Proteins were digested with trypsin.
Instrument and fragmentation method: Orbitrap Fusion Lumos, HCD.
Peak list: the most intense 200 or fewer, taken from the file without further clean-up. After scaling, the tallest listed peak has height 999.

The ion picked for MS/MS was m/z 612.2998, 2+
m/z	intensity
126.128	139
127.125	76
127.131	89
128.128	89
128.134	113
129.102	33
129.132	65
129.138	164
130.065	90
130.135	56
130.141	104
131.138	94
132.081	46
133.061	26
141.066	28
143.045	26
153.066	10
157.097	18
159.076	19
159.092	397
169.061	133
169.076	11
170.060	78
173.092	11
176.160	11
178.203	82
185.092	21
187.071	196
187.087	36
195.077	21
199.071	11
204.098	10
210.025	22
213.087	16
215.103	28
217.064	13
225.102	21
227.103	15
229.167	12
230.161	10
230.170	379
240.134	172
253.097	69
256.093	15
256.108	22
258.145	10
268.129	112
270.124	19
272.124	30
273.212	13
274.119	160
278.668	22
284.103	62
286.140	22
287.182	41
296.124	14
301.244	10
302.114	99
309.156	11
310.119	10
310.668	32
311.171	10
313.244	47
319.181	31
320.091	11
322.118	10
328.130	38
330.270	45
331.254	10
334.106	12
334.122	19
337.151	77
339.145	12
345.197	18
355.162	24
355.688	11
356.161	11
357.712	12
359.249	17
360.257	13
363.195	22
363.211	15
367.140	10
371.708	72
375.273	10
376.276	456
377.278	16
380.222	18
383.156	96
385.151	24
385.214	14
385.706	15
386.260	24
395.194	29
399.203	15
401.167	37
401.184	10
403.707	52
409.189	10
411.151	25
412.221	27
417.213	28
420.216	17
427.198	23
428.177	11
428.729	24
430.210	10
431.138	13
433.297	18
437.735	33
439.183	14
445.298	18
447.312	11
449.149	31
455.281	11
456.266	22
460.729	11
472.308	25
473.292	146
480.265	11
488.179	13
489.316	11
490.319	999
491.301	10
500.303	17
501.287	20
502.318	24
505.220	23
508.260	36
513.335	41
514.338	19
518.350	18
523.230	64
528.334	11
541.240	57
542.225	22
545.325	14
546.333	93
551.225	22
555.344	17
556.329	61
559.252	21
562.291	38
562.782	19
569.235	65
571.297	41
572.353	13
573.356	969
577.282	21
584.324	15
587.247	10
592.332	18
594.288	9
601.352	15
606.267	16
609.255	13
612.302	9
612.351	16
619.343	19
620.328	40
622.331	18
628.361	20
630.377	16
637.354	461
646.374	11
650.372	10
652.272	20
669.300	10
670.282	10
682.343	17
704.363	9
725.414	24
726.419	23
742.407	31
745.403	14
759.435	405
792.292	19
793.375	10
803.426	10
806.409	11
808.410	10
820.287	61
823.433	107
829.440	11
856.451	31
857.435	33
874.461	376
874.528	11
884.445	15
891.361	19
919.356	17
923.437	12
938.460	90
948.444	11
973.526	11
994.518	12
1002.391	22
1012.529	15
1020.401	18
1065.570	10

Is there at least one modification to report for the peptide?
Yes, the peptide carries oxidation on M6 and a TMT 6/10/11-plex tag on K8.

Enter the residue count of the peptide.
8 residues long.

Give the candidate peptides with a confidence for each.
EGVDWM(ox)NK(tmt) (secure)

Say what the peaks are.
376.28 -> y1 +K(tmt) | 490.32 -> y2 +N | 637.35 -> y3 +M(ox) | 823.43 -> y4 +W | 412.22 -> y4^2 | 938.46 -> y5 +D | 187.07 -> b2 +EG | 286.14 -> b3 +V | 401.17 -> b4 +D | 587.25 -> b5 +W | 359.25 -> y1-NH3 | 472.31 -> y2-H2O | 473.29 -> y2-NH3 | 573.36 -> y3-CH4SO | 619.34 -> y3-H2O | 620.33 -> y3-NH3 | 759.44 -> y4-CH4SO | 806.41 -> y4-NH3 | 380.22 -> y4-CH4SO^2 | 403.71 -> y4-NH3^2 | 874.46 -> y5-CH4SO | 460.73 -> y5-H2O^2 | 973.53 -> y6-CH4SO | 169.06 -> b2-H2O | 268.13 -> b3-H2O | 383.16 -> b4-H2O | 569.24 -> b5-H2O | 670.28 -> b6-CH4SO | 159.08 -> a2 | 258.15 -> a3 | 559.25 -> a5 | 612.30 -> precursor^2 | 129.10 -> internal GV-CO | 157.10 -> internal GV | 215.10 -> internal VD | 272.12 -> internal GVD | 274.12 -> internal DW-CO | 302.11 -> internal DW | 334.12 -> internal WM(ox) | 401.18 -> internal VDW | 449.15 -> internal DWM(ox) | 159.09 -> immonium W | 230.17 -> tag ion | 126.13 -> reporter | 127.13 -> reporter | 127.13 -> reporter | 128.13 -> reporter | 128.13 -> reporter | 129.13 -> reporter | 129.14 -> reporter | 130.14 -> reporter | 130.14 -> reporter | 131.14 -> reporter | 377.28 -> y1 iso1